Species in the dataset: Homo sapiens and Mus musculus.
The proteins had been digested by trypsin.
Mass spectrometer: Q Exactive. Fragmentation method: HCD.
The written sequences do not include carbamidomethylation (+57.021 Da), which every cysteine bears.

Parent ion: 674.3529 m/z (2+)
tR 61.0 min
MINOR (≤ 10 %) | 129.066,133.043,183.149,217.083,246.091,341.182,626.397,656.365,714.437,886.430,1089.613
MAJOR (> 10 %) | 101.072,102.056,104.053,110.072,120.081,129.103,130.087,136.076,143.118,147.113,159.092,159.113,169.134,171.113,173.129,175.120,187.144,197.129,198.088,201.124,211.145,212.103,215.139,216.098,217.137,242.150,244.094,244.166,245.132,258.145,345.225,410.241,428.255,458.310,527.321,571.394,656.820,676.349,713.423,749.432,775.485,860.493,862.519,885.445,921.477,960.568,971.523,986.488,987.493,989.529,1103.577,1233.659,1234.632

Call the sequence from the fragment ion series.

Precursor m/z 674.3529, charge 2+, neutral mass 1346.691 Da.

y ladder, starting at 19.018 for water plus a proton, read from the C-terminus:
y1 147.113: +128.095 = K
y2 244.166: +97.053 = P
y4 428.255: +184.089 = a gap that may be P + S (this step gives no order)
y5 527.321: +99.066 = V
y6 626.397: +99.076 = V
y7 713.423: +87.026 = S
y8 860.493: +147.070 = F
y9 989.529: +129.036 = tentatively E
y10 1103.577: +114.048 = N
y11 1234.632: +131.055 = M
End of the y ladder to MH+: 113.07 = L/I

From these steps alone: LMN(129.036 Da)FSVV(184.089 Da)PK. I and L are not distinguished.

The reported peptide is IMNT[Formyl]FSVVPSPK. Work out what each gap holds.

T[Formyl] accounts for the 129.036 gap (calc. 129.043).
PS accounts for the 184.089 gap (calc. 184.085).
Total: 1346.690 Da calculated, 1346.691 Da from the precursor.

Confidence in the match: very likely
Peak labels: 428.255 (y4), 217.137 (a2), 129.103 (y1-H2O), 120.081 (imm. F), 1103.577 (y10), 244.166 (y2), 147.113 (y1), 713.423 (y7), 245.132 (b2), 130.087 (y1-NH3), 527.321 (y5), 410.241 (y4-H2O), 860.493 (y8), 104.053 (imm. M), 1234.632 (y11), 989.529 (y9), 971.523 (y9-H2O), 626.397 (y6)